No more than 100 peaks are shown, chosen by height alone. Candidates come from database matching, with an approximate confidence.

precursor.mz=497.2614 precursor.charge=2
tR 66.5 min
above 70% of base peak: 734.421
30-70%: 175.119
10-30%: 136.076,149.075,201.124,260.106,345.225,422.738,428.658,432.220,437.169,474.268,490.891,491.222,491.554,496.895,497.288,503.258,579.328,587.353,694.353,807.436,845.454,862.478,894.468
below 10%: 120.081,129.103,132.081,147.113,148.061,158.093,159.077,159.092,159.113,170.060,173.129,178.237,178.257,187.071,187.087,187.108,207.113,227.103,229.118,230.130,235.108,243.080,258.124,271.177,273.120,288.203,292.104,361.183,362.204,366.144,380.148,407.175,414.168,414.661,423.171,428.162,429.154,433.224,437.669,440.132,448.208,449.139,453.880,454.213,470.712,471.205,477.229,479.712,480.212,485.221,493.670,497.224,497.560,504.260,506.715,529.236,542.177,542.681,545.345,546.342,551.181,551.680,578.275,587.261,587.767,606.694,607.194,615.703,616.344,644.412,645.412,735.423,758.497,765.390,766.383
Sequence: MQFLEGIR - 0.50; or MQFIEGIR - 0.50
I/L variants: identical fragment masses.
Observed mass: 992.508 Da
Fragment ions for the leading candidate:
mz,ion
120.081,imm F
158.093,y_1-NH3
175.119,y_1
243.080,b_2-NH3
260.106,b_2
271.177,y_2-NH3
288.203,y_2
345.225,y_3
407.175,b_3
422.738,y_7-H2O 2+
474.268,y_4
587.353,y_5
734.421,y_6
735.423,y_6 13C
845.454,y_7-NH3
862.478,y_7

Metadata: organism=Moorella thermoacetica ATCC 39073. Sample conditions: strain: ATCC 39073. The proteins underwent trypsin digestion. Run on Orbitrap Fusion Lumos, fragmented with HCD.